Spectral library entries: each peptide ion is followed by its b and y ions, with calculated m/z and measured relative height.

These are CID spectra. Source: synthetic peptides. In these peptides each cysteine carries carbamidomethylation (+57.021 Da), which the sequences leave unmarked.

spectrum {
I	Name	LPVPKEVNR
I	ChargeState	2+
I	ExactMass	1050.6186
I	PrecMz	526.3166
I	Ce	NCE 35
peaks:
(211.144 140)(b2) (310.213 140)(b3) (323.188 20)(y5(2+))
(371.714 230)(y6(2+)) (388.230 30)(y3) (421.248 180)(y7(2+))
(469.775 320)(y8(2+)) (517.273 440)(y4) (645.368 40)(y5)
(664.403 20)(b6) (742.421 999)(y6) (841.489 110)(y7)
(877.514 10)(b8) (938.542 20)(y8)
}

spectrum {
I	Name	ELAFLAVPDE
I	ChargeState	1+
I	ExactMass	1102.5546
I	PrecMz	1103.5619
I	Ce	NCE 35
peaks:
(360.140 20)(y3) (459.209 20)(y4) (574.324 30)(b5)
(645.361 160)(b6) (744.429 999)(b7) (790.398 10)(y7)
(841.482 10)(b8) (956.509 20)(b9)
}

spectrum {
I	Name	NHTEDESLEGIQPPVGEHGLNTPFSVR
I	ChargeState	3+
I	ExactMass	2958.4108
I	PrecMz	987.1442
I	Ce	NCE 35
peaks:
(482.199 10)(b4) (564.301 40)(y10(2+)) (597.226 30)(b5)
(605.341 40)(y5) (628.823 10)(y11(2+)) (657.333 20)(y12(2+))
(706.388 30)(y6) (725.826 10)(b13(2+)) (726.269 30)(b6)
(755.394 50)(y14(2+)) (774.352 20)(b14(2+)) (803.920 999)(y15(2+))
(813.301 20)(b7) (820.431 20)(y7) (823.886 20)(b15(2+))
(852.397 10)(b16(2+)) (867.950 40)(y16(2+)) (916.919 20)(b17(2+))
(924.492 50)(y17(2+)) (926.385 40)(b8) (933.515 40)(y8)
(953.003 130)(y18(2+)) (990.537 20)(y9) (1013.959 10)(b19(2+))
(1017.524 50)(y19(2+)) (1055.428 90)(b9) (1070.501 30)(b20(2+))
(1074.066 60)(y20(2+)) (1112.449 60)(b10) (1117.582 100)(y21(2+))
(1127.596 50)(y10) (1178.046 20)(b22(2+)) (1182.103 40)(y22(2+))
(1225.533 100)(b11) (1226.572 80)(b23(2+)) (1239.617 100)(y23(2+))
(1256.638 30)(y11) (1300.107 10)(b24(2+)) (1304.138 40)(y24(2+))
(1313.660 40)(y12) (1353.592 190)(b12) (1354.662 400)(y25(2+))
(1393.157 30)(b26(2+)) (1509.781 20)(y14) (1606.834 80)(y15)
}

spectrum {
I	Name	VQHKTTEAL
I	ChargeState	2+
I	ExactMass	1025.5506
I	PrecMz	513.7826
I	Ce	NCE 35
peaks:
(203.139 80)(y2) (228.134 220)(b2) (332.182 20)(y3)
(348.195 20)(b6(2+)) (365.193 110)(b3) (400.219 599)(y7(2+))
(412.717 160)(b7(2+)) (433.229 20)(y4) (448.235 589)(b8(2+))
(464.248 100)(y8(2+)) (493.288 40)(b4) (534.277 20)(y5)
(594.336 30)(b5) (662.372 180)(y6) (695.383 30)(b6)
(799.431 999)(y7) (824.426 130)(b7) (895.463 30)(b8)
}

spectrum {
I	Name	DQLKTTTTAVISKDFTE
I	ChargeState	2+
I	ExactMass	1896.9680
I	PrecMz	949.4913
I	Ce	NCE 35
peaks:
(357.177 71)(b3) (396.177 36)(y3) (445.235 36)(b8(2+))
(469.745 36)(y8(2+)) (480.753 54)(b9(2+)) (485.272 54)(b4)
(505.264 54)(y9(2+)) (511.203 36)(y4) (530.288 36)(b10(2+))
(555.787 54)(y10(2+)) (586.320 89)(b5) (606.311 36)(y11(2+))
(630.346 71)(b12(2+)) (639.298 178)(y5) (656.835 89)(y12(2+))
(687.367 107)(b6) (694.393 36)(b13(2+)) (707.359 71)(y13(2+))
(726.330 482)(y6) (751.907 214)(b14(2+)) (771.406 178)(y14(2+))
(788.415 89)(b7) (825.441 250)(b15(2+)) (827.949 446)(y15(2+))
(839.415 428)(y7) (875.965 999)(b16(2+)) (889.463 161)(b8)
(891.978 999)(y16(2+)) (938.483 196)(y8) (960.500 89)(b9)
(1009.520 143)(y9) (1059.568 250)(b10) (1110.568 178)(y10)
(1172.652 321)(b11) (1211.615 125)(y11) (1259.684 107)(b12)
(1312.663 161)(y12) (1387.779 54)(b13) (1413.711 250)(y13)
(1502.806 54)(b14) (1541.806 107)(y14) (1654.890 71)(y15)
}

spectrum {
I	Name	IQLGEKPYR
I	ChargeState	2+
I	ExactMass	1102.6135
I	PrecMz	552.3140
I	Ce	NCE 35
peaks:
(175.119 30)(y1) (242.150 370)(b2) (338.182 20)(y2)
(355.234 80)(b3) (375.201 30)(y6(2+)) (412.255 20)(b4)
(431.743 649)(y7(2+)) (435.235 290)(y3) (495.772 270)(y8(2+))
(541.298 70)(b5) (563.330 270)(y4) (669.393 20)(b6)
(692.373 80)(y5) (749.394 649)(y6) (862.478 999)(y7)
(929.509 30)(b8) (990.537 20)(y8)
}

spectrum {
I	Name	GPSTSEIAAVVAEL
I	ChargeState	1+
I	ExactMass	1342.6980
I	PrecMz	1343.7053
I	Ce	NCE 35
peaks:
(559.236 20)(b6) (672.320 100)(b7) (743.357 110)(b8)
(785.477 20)(y8) (814.394 190)(b9) (913.463 719)(b10)
(914.519 70)(y9) (1012.531 739)(b11) (1083.568 529)(b12)
(1212.611 999)(b13)
}

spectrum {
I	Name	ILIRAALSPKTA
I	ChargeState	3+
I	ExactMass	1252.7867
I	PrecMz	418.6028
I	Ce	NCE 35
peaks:
(227.175 80)(b2) (252.145 30)(y5(2+)) (308.687 10)(y6(2+))
(319.198 40)(y3) (376.263 40)(b7(2+)) (457.775 20)(y9(2+))
(503.282 80)(y5) (514.317 999)(y10(2+)) (570.859 80)(y11(2+))
(582.877 50)(b11(2+)) (616.366 30)(y6) (638.435 50)(b6)
(751.519 20)(b7)
}

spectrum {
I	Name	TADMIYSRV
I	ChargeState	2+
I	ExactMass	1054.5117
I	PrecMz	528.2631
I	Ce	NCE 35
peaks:
(173.092 100)(b2) (274.187 70)(y2) (288.119 250)(b3)
(361.219 210)(y3) (419.159 220)(b4) (442.221 30)(y7(2+))
(469.724 999)(b8(2+)) (524.283 180)(y4) (532.244 10)(b5)
(637.367 440)(y5) (695.307 100)(b6) (768.407 140)(y6)
(782.339 30)(b7) (883.434 410)(y7) (938.440 110)(b8)
}